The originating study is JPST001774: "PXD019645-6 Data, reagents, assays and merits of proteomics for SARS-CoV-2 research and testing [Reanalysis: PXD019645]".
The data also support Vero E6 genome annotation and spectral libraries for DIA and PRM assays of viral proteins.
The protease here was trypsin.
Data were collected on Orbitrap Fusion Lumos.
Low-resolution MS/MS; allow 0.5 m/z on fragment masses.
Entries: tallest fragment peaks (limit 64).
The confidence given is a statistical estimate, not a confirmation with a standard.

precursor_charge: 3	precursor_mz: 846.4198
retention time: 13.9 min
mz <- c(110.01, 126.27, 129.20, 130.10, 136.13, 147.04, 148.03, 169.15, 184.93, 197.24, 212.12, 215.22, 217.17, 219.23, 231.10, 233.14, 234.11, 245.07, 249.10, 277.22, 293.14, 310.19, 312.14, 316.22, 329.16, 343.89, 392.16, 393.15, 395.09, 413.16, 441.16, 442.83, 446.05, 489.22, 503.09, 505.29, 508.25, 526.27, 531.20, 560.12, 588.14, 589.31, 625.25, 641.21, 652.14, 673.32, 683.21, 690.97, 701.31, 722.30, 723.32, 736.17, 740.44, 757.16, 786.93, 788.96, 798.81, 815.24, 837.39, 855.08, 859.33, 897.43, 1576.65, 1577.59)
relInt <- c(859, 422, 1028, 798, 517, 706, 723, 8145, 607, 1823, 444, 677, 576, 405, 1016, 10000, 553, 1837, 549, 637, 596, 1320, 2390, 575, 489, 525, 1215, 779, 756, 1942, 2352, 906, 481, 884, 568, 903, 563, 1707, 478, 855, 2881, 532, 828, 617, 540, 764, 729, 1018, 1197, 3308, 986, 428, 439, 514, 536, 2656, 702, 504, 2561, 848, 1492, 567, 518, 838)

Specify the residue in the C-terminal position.
It is lysine (K).

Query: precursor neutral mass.
Result 2536.238 Da; calc: (m/z − 1.00728) × 3.

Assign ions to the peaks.
* 110.01 = H immonium
* 136.13 = Y immonium
* 147.04 = y1
* 233.14 = a2
* 293.14 = y2-NH3
* 310.19 = y2
* 508.25 = y4-H2O
* 526.27 = y4
* 625.25 = y5 or y10²⁺
* 673.32 = a6
* 683.21 = b6-H2O
* 690.97 = y11²⁺
* 701.31 = b6
* 722.30 = y6
* 723.32 = y6+i
* 740.44 = y12²⁺
* 788.96 = y13²⁺
* 859.33 = y7
* 1576.65 = y13

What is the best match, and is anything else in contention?
M(+15.99)LPVDEFLPVMFDKHPVSEYK (90%)

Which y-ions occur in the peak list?
y1, y2, y4, y6, y7, y11, y12 and y13.

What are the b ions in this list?
b6.